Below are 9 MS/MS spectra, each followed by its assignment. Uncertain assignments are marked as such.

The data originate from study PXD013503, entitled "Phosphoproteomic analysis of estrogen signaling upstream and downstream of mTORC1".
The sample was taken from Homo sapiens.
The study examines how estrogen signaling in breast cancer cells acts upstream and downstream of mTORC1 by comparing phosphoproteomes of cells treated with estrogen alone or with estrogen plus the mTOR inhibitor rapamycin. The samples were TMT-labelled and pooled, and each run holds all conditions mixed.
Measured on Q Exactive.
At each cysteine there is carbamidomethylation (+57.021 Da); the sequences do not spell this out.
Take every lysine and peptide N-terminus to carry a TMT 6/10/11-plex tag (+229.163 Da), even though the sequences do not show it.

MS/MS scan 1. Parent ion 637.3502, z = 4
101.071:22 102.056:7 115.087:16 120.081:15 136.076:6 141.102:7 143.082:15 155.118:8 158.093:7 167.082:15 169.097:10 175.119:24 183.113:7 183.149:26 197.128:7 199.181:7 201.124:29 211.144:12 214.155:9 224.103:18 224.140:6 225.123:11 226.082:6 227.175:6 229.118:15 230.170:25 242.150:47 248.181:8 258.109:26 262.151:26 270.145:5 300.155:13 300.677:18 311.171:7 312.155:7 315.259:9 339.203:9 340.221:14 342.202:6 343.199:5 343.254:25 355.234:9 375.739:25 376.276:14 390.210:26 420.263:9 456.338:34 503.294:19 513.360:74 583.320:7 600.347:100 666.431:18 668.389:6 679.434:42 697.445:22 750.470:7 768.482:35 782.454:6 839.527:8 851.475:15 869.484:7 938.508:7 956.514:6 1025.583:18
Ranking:
1. LLGPSAAADILQLSSS[Phospho]LPLQSR | favoured, 80%
2. LLGPSAAADILQLSS[Phospho]SLPLQSR | outside chance, 15%
Fragment matches for the leading candidate: 600.347 is y5; 513.360 is b3; 242.150 is internal LQ; 679.434 is b5-H2O; 768.482 is b6; 456.338 is b2; 201.124 is internal LS; 258.109 is internal AAD; 262.151 is y2; 183.149 is internal LP-CO; 390.210 is y3; 230.170 is whole tag; 343.254 is b1; 175.119 is y1; 697.445 is b5; 101.071 is immonium Q; 503.294 is y4; 300.677 is y5++; 1025.583 is b9; 115.087 is internal AA-CO; 143.082 is internal AA; 229.118 is internal DI; 300.155 is internal ADI; 211.144 is internal LP; 339.203 is internal PLQ; 315.259 is a1; 214.155 is internal LQ-CO; 355.234 is internal ILQ; 839.527 is b7; 183.113 is internal LS-H2O; 158.093 is y1-NH3; 750.470 is b6-H2O; 869.484 is y8-H3PO4; 583.320 is y5-NH3; 199.181 is internal IL-CO; 227.175 is internal IL; 782.454 is y7-H3PO4; 956.514 is y9-H3PO4; 342.202 is internal DIL

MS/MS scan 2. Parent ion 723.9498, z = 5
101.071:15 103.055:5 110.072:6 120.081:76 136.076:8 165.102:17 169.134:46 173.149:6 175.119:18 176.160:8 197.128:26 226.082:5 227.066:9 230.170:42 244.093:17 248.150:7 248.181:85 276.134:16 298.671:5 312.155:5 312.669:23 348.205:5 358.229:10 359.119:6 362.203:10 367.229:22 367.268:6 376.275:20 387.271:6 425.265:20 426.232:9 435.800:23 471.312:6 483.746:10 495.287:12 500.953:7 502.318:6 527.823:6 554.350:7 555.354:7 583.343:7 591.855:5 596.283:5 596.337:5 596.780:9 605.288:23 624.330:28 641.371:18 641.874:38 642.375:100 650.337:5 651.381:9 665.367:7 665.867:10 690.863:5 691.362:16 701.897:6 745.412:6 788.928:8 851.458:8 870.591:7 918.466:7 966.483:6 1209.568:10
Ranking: none found

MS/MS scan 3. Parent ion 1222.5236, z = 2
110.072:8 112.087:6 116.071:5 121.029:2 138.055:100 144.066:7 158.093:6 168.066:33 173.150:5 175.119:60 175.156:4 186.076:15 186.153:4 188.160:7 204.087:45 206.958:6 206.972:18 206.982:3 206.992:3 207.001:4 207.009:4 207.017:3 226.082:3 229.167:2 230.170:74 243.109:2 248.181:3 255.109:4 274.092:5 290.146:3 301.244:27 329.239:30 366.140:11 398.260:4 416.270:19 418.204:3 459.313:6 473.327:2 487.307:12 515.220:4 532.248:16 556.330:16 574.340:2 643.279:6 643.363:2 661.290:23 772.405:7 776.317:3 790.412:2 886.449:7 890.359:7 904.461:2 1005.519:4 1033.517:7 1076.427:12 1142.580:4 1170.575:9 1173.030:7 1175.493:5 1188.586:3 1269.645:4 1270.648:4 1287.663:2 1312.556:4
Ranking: unknown

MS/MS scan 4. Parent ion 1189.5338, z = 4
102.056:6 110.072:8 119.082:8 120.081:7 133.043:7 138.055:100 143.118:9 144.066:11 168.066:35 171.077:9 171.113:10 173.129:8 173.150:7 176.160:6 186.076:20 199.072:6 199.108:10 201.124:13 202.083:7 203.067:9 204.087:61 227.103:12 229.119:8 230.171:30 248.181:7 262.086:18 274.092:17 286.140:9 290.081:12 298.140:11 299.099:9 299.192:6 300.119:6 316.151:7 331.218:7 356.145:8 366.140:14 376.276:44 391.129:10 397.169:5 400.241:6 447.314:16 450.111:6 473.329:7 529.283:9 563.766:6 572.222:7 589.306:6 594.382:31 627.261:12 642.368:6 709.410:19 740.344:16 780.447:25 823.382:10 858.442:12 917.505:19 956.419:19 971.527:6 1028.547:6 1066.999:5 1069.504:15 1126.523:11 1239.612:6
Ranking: no peptide assigned

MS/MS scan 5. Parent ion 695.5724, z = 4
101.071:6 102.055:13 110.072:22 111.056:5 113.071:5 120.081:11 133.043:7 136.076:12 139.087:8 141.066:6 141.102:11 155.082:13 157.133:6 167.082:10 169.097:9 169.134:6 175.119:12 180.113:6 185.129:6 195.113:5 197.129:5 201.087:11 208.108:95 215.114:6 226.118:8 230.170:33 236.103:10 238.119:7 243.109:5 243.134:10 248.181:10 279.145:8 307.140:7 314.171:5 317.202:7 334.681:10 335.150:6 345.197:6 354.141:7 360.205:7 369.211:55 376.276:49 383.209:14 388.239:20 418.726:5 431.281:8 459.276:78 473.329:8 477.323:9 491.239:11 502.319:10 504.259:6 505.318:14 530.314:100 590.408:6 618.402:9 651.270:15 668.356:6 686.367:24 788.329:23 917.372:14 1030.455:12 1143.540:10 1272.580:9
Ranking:
1. SAAASS[Phospho]PAGGGAEALELLEHCGVCR | probable, 85%
2. SAAAS[Phospho]SPAGGGAEALELLEHCGVCR | outside chance, 10%
Fragment matches for the leading candidate: 530.314 is b4; 459.276 is b3; 230.170 is whole tag; 686.367 is b6-H3PO4; 788.329 is y6; 110.072 is immonium H; 388.239 is b2; 651.270 is y5; 917.372 is y7; 102.055 is immonium E; 175.119 is y1; 1030.455 is y8; 491.239 is y4; 1143.540 is y9; 502.319 is a4; 1272.580 is y10; 431.281 is a3; 226.118 is internal PAG; 133.043 is immonium C(cam); 317.202 is b1; 335.150 is y2; 243.109 is internal AGGG; 314.171 is internal EAL

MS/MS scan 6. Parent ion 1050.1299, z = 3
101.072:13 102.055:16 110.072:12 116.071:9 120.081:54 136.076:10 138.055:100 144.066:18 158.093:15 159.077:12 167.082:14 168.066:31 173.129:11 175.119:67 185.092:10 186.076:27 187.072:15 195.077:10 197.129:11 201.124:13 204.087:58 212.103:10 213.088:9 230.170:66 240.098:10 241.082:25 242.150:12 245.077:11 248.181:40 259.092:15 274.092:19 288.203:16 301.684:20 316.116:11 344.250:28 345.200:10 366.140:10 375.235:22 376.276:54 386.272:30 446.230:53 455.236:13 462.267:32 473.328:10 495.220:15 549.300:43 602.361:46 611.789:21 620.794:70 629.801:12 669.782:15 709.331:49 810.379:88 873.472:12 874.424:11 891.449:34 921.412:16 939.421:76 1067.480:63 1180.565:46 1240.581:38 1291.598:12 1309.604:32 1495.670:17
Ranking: no reliable match

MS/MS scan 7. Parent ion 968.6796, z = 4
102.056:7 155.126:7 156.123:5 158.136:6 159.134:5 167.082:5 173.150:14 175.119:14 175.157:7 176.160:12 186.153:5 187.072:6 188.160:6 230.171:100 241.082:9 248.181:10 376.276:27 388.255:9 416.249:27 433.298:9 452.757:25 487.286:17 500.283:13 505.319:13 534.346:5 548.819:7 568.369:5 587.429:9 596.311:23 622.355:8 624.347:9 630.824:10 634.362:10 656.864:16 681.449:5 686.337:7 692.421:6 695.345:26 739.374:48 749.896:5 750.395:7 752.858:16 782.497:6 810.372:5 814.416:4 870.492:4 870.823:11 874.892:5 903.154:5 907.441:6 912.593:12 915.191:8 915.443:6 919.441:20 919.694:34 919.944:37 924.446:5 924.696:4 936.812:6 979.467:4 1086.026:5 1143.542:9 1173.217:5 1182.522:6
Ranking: no peptide assigned

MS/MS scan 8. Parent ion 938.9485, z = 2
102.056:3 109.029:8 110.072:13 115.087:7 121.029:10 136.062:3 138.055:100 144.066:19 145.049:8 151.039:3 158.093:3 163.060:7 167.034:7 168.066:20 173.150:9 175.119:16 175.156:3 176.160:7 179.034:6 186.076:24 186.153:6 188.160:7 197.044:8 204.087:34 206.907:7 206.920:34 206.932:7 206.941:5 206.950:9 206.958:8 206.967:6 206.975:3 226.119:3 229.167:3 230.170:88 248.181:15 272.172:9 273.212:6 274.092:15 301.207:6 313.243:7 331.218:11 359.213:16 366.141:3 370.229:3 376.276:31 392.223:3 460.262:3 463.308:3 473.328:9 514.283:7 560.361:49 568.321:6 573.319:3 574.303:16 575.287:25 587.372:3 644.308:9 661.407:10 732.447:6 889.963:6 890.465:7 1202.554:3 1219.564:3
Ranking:
1. ETDS[Phospho]SSASAATPSK | uncertain, 40%
2. ETDSS[Phospho]SASAATPSK | outside chance, 25%
3. ETDSSS[Phospho]ASAATPSK | outside chance, 20%
4. ETDSSSAS[Phospho]AATPSK | outside chance, 10%
Fragment matches for the leading candidate: 230.170 is whole tag; 560.361 is y3; 376.276 is y1; 575.287 is b3; 359.213 is b1; 331.218 is a1; 661.407 is y4; 644.308 is b4-H3PO4; 890.465 is parent-H3PO4++ isotope; 889.963 is parent-H3PO4++; 732.447 is y5; 460.262 is b2; 1219.564 is b11-H3PO4; 102.056 is immonium E; 463.308 is y2

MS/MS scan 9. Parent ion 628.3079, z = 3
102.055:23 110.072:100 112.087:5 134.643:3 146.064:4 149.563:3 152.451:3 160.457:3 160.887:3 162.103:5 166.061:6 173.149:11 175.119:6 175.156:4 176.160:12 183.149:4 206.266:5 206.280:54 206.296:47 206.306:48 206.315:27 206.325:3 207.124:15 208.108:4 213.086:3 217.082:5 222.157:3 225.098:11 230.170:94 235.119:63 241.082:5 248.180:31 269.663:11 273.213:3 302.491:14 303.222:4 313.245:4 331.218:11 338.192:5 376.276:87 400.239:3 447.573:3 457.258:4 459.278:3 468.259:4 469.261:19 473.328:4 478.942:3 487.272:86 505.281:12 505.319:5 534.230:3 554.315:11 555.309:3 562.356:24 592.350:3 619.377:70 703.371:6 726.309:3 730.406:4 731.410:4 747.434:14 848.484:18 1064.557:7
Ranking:
1. TSS[Phospho]PHSETQGWK | uncertain, 55%
2. TS[Phospho]SPHSETQGWK | outside chance, 20%
3. TSSPHS[Phospho]ETQGWK | outside chance, 20%
Fragment matches for the leading candidate: 110.072 is immonium H; 230.170 is whole tag; 376.276 is y1; 487.272 is b3-H3PO4; 619.377 is y3; 235.119 is internal PH; 562.356 is y2; 102.055 is immonium E; 848.484 is y5; 207.124 is internal PH-CO; 747.434 is y4; 225.098 is internal HS; 331.218 is b1; 1064.557 is y7; 217.082 is internal SE; 303.222 is a1; 730.406 is y4-NH3; 400.239 is b2-H2O